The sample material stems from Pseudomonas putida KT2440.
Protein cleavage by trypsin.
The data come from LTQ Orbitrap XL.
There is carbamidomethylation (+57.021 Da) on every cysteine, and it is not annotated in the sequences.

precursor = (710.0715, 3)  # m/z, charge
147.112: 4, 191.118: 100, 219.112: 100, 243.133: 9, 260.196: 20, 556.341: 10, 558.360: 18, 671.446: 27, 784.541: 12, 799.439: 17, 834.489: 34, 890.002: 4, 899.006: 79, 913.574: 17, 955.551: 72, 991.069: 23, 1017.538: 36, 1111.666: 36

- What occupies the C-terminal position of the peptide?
  Lysine (K).

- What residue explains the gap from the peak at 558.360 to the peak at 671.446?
  The distance between the peaks is 113.086, which fits the residue mass of leucine or isoleucine (L/I), 113.084.

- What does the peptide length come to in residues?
  19 amino acid residues.

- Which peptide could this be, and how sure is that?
  FAIEADRLTPTELLNALLK (almost certain, 99%)

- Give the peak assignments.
  147.112 y1, 260.196 y2, 558.360 y5, 671.446 y6, 913.574 y8, 1111.666 y10, 556.341 y10 2+, 834.489 y15 2+, 899.006 y16 2+, 955.551 y17 2+, 991.069 y18 2+, 219.112 b2, 1017.538 b9, 890.002 y16-H2O 2+, 191.118 a2, 243.133 IE internal